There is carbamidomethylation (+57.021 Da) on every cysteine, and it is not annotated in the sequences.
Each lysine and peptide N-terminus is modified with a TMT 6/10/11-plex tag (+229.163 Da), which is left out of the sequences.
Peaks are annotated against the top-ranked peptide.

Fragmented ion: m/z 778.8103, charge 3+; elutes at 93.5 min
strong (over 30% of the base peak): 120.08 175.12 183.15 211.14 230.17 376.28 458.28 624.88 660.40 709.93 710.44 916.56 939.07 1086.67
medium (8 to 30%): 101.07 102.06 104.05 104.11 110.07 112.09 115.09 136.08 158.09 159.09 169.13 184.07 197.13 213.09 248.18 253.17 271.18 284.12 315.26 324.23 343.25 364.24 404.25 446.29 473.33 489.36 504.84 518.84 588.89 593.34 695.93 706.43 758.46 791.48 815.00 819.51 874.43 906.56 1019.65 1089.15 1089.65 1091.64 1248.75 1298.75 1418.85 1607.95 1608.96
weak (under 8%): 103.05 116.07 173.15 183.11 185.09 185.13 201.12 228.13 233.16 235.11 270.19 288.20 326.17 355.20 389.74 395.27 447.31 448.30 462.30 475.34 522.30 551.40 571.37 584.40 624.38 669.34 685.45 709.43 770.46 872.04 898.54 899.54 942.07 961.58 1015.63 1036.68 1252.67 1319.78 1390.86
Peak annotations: [(175.12, "y1 +R"), (288.20, "y2 +L"), (522.30, "y4 +SF"), (593.34, "y5 +A"), (706.43, "y6 +L"), (819.51, "y7 +I"), (916.56, "y8 +P"), (1015.63, "y9 +V"), (1086.67, "y10 +A"), (1298.75, "y12 +PD"), (1607.95, "y15 +PVL"), (939.07, "y17^2 +LR"), (343.25, "b1 +I"), (458.28, "b2 +D"), (571.37, "b3 +L"), (364.24, "b4^2 +R"), (462.30, "b6^2 +PV"), (1036.68, "b7 +L"), (518.84, "b7^2"), (1248.75, "b9 +PD"), (624.88, "b9^2"), (1319.78, "b10 +A"), (660.40, "b10^2"), (1418.85, "b11 +V"), (709.93, "b11^2"), (758.46, "b12^2 +P"), (815.00, "b13^2 +I"), (158.09, "y1-NH3"), (270.19, "y2-H2O"), (271.18, "y2-NH3"), (899.54, "y8-NH3"), (710.44, "b4-NH3"), (404.25, "b5-NH3^2"), (906.56, "b6-NH3"), (1019.65, "b7-NH3"), (942.07, "b16-NH3^2"), (315.26, "a1"), (1390.86, "a11"), (169.13, "internal-PV-CO"), (183.15, "internal-LP-CO"), (185.09, "internal-PD-CO"), (185.13, "internal-LA"), (197.13, "internal-PV"), (211.14, "internal-LP"), (213.09, "internal-PD"), (235.11, "internal-SF"), (284.12, "internal-PDA"), (324.23, "internal-PIL"), (326.17, "internal-LPD"), (395.27, "internal-PILA"), (112.09, "immonium R-NH3"), (120.08, "immonium F"), (230.17, "cleaved tag"), (1608.96, "y15 M+1")]
Suggested sequence: IDLRPVLPDAVPILASFLR, probability 0.99
Modifications: only the fixed ones
Chemical formula: C107[13C]4H185N26[15N]O27
Theoretical neutral mass: 2333.4038 Da
Matched intensity: 71%
Bond coverage: 15 of 18
Taxon: Oreochromis niloticus
Order not fixed by the main ion series: P5-V6, P8-D9, S16-F17

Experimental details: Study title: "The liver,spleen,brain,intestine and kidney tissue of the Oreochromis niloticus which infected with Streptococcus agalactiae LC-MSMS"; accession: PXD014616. Species of origin: Oreochromis niloticus niloticus. Recorded for this sample: fraction: 10. Digest: trypsin. Spectra from Q Exactive, fragmentation method HCD.